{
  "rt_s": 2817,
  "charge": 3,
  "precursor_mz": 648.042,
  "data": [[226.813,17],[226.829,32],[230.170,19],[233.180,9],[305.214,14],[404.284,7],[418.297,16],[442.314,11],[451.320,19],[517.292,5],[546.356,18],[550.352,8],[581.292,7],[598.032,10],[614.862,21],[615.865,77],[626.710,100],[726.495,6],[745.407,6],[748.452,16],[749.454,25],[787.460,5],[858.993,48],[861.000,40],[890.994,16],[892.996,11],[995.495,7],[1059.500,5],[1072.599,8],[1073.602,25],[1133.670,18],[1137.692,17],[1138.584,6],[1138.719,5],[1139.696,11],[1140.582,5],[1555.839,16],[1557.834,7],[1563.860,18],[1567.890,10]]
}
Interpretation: (+304.21)-M(+15.99)EYVTDK(+304.21)K(+304.21)
Estimated confidence: 0.90
Formula: C68[13C]21H147N13[15N]6O25S | Calculated mass: 1941.1063 Da | Backbone bonds with an ion: 4 of 7 | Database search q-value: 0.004 | Protein match: Elongation factor 4 (lepA, P60930) | Taxon: Bdellovibrio bacteriovorus | Neutral mass: 1941.104 Da | Stretches of unproven order: M1-E2, Y3-V4, T5-D6
Annotated peaks: y1 (451.320), y2^2 (442.314), y4^2 (550.352), b2 (581.292), b6 (1059.500), b2-64 (517.292), b6-64 (995.495), prec-64^3 (626.710), cleaved tag (305.214)

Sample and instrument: Taxon: Bdellovibrio bacteriovorus HD100. Sample conditions: strain: HD100 and K-12 MG1655; material: cell pellet; genotype: wild type; medium: Ca/HEPES buffer. Digested with trypsin. Mass spectrometer: Orbitrap Fusion Lumos.